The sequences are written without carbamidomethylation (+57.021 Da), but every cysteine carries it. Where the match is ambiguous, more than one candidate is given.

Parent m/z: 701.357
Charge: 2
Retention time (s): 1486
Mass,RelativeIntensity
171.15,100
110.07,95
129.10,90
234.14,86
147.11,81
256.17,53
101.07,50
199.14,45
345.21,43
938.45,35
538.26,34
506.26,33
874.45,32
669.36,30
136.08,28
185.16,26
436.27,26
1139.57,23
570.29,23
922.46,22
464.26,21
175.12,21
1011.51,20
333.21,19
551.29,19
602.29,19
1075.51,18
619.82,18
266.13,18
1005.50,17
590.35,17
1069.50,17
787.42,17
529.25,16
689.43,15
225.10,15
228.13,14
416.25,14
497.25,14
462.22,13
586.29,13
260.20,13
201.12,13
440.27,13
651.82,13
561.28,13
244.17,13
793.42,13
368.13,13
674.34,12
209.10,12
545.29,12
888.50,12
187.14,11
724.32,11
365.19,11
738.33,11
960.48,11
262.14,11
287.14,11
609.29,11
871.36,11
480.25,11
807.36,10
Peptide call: VVGAHSLEEM(ox)VSK
Est. probability: 99%
Other candidates: n/a
Modified residues: oxidation on M10
Theoretical neutral mass: 1400.6970 Da
Matched intensity: 75%
Bond coverage: 12 of 12
Protein match: 6-phosphogluconate dehydrogenase, decarboxylating (PGD, A0A8C0NZ22)
Species: Canis lupus
Measured neutral mass: 1400.699 Da
Matched peaks: 110.07: imm(H) | 129.10: y1-18 | 147.11: y1 | 171.15: a2 | 199.14: b2 | 201.12: int SL | 209.10: int AH | 225.10: int HS | 228.13: int VGA | 234.14: y2 | 256.17: b3 | 266.13: int GAH | 333.21: y3 | 365.19: int VGAH | 416.25: y4-64 | 436.27: a5 | 464.26: b5 | 480.25: y4 | 506.26: y9-64^2 | 529.25: y9-18^2 | 538.26: y9^2 | 545.29: y5-64 | 551.29: b6 | 570.29: y11-64^2 | 602.29: y11^2 | 609.29: y5 | 619.82: y12-64^2 | 651.82: y12^2 | 669.36: parent-64^2 | 674.34: y6-64 | 738.33: y6 | 787.42: y7-64 | 793.42: b8 | 874.45: y8-64 | 922.46: b9 | 938.45: y8 | 1005.50: b10-64 | 1011.51: y9-64 | 1069.50: b10 | 1075.51: y9 | 1139.57: y11-64

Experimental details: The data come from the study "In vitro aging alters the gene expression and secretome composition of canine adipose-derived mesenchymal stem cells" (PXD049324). Biological source: Canis lupus familiaris. Sample details: strain: adipose-derived mesenchymal stem cells; material: secretome (conditioned culture medium); health: healthy donor; medium: serum-free DMEM low glucose, 48 h; extract: TCA/deoxycholate protein precipitation, trypsin digest. The proteins underwent trypsin digestion. Analysis was carried out on Q Exactive Plus.